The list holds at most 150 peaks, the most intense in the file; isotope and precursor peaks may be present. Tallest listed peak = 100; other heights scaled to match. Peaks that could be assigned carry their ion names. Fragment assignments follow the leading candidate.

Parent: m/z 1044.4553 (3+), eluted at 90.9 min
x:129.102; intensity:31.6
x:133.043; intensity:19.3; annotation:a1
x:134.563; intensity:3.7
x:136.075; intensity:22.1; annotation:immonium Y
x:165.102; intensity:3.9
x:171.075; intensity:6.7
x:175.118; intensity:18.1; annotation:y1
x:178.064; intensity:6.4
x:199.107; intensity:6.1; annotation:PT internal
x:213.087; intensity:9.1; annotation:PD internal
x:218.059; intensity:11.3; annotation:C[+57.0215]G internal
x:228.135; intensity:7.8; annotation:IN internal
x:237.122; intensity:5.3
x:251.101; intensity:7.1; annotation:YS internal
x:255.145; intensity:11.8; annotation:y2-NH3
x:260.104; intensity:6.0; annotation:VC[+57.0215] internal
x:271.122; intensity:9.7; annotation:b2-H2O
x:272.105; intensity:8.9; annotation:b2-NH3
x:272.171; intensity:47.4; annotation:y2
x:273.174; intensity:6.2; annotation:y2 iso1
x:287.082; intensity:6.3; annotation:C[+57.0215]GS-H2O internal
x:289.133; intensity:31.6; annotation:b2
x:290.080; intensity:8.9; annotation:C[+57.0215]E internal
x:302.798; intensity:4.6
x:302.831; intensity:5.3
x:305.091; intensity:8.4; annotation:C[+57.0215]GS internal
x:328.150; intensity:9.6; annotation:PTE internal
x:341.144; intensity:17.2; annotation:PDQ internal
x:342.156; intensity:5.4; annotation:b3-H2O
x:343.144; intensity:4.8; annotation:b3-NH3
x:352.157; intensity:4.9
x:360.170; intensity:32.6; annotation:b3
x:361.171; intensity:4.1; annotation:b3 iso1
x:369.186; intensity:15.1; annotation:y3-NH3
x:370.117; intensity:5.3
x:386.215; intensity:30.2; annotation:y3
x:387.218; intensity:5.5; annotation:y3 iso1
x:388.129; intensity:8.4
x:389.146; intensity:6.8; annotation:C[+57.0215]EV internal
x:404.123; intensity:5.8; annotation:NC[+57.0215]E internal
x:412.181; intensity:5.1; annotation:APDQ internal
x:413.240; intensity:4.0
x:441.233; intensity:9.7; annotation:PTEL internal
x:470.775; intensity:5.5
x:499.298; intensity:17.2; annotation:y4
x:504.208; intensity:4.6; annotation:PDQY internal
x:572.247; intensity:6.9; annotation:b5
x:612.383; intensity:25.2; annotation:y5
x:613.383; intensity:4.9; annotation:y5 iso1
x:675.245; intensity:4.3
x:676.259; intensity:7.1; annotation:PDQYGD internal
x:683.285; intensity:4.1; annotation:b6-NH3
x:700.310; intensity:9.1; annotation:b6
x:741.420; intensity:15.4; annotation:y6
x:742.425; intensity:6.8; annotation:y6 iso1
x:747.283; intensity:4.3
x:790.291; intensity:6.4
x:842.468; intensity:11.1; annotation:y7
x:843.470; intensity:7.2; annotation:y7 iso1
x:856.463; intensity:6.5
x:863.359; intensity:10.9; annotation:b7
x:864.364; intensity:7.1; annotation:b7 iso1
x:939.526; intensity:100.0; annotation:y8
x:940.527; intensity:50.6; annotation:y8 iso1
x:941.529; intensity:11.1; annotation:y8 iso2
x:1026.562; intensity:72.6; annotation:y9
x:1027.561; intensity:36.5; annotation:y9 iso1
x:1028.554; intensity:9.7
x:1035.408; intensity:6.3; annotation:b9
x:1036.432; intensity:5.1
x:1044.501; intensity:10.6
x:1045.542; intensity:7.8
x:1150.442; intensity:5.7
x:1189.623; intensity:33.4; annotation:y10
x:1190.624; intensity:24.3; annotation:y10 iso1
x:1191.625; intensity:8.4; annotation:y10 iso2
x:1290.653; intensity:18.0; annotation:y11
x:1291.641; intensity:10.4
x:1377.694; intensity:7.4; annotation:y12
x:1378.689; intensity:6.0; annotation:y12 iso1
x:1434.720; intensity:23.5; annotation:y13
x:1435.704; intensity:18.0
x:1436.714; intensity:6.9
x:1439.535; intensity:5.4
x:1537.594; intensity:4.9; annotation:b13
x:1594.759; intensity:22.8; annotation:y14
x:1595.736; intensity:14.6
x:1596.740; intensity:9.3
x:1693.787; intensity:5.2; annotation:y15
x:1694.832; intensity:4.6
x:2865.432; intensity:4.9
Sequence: C[+57.0215]KAPDQYGDNC[+57.0215]EVC[+57.0215]GSTYSPTELINPR [99%]
Error: +0.3 ppm | Matched intensity: 81% | Bonds covered: 21 of 26 | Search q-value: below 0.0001 | Precursor neutral mass: 3130.344 Da

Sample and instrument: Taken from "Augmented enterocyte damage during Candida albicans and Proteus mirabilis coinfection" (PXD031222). Species in the dataset: Candida albicans and Proteus mirabilis HI4320. Recorded for this sample: strain: HI4320; medium: KBM cell culture medium; treatment: none (unconditioned medium); time: 5 h. Protease for the digest: trypsin. Spectra from Q Exactive HF.